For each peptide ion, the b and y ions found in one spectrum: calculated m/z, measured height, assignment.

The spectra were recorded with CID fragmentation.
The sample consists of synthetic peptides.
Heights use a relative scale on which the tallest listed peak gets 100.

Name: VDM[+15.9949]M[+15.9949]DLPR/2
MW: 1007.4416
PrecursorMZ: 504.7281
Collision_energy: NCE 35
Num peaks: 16
175.119 11 y1+
215.103 4 b2+
272.172 100 y2+
324.163 1 y5++
362.138 11 b3+
385.256 35 y3+
397.680 88 y6++
455.194 61 y7++
500.283 5 y4+
509.173 2 b4+
624.200 18 b5+
647.318 25 y5+
737.284 43 b6+
794.354 15 y6+
834.337 4 b7+
909.380 10 y7+

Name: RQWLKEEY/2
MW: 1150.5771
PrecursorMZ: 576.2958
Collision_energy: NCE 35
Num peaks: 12
182.081 12 y1+
285.167 4 b2+
292.669 16 b4++
421.238 10 b6++
440.166 2 y3+
471.246 35 b3+
485.759 100 b7++
584.330 33 b4+
681.345 2 y5+
712.425 39 b5+
841.468 20 b6+
970.510 2 b7+

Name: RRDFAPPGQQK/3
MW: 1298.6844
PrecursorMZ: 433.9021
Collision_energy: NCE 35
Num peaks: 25
147.113 6 y1+
157.108 3 b2++
214.622 39 b3++
275.171 3 y2+
279.156 2 y5++
288.156 8 b4++
313.210 3 b2+
323.675 30 b5++
327.682 12 y6++
363.201 2 y7++
372.201 16 b6++
403.230 2 y3+
420.727 12 b7++
428.236 63 b3+
449.238 28 b8++
460.251 2 y4+
494.248 1 y9++
513.267 61 b9++
557.304 13 y5+
575.305 2 b4+
577.297 100 b10++
646.342 4 b5+
654.357 15 y6+
725.394 1 y7+
872.462 9 y8+

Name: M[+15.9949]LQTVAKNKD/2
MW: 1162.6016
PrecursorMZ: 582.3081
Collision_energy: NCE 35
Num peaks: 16
261.127 14 b2+
262.140 10 y2+
376.183 21 y3+
389.185 34 b3+
452.248 17 y8++
490.233 24 b4+
504.278 59 y4+
515.789 100 b9++
575.315 31 y5+
589.301 7 b5+
660.339 14 b6+
674.383 21 y6+
775.431 34 y7+
788.433 14 b7+
902.476 28 b8+
903.489 45 y8+

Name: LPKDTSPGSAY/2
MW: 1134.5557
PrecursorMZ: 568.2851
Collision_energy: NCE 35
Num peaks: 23
182.081 12 y1+
211.144 4 b2+
253.118 17 y2+
339.239 5 b3+
340.150 2 y3+
397.172 2 y4+
398.714 2 b8++
442.230 9 b9++
454.266 5 b4+
477.748 72 b10++
494.225 100 y5+
511.743 93 y10++
555.314 16 b5+
581.257 15 y6+
642.346 67 b6+
682.304 3 y7+
739.398 4 b7+
796.420 9 b8+
797.331 6 y8+
883.452 37 b9+
925.426 22 y9+
954.489 34 b10+
1022.479 10 y10+

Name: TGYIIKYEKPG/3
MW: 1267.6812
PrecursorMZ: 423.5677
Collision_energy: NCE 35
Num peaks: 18
159.076 11 b2+
173.092 5 y2+
297.150 9 y5++
301.187 2 y3+
322.140 12 b3+
338.705 1 b6++
361.198 10 y6++
417.740 5 y7++
430.230 3 y4+
435.224 5 b4+
474.282 86 y8++
548.308 4 b5+
555.813 100 y9++
584.324 71 y10++
593.293 22 y5+
676.403 1 b6+
721.388 4 y6+
834.472 2 y7+